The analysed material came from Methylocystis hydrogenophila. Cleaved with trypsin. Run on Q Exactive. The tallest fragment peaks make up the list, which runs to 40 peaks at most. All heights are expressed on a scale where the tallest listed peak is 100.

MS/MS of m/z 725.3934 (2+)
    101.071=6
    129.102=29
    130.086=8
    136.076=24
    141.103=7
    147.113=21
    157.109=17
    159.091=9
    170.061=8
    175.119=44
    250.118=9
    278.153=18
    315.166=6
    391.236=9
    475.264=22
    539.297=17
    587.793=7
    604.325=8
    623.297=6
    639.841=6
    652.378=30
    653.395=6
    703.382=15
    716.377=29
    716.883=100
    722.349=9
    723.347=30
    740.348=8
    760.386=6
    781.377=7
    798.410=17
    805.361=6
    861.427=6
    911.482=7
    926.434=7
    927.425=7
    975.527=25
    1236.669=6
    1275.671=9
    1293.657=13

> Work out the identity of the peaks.
mz,ion
101.071,Imm-Q
157.109,y(1)-H2O
175.119,y(1)
475.264,y(4)
539.297,b(5)
652.378,b(6)
716.883,precursor-NH3++
781.377,y(7)-NH3
798.410,y(7)
975.527,b(9)
1236.669,y(11)
1275.671,b(12)

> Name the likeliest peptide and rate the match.
RGPVELPPETQAR
Match probability: 0.99

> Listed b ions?
b5, b6, b9 and b12.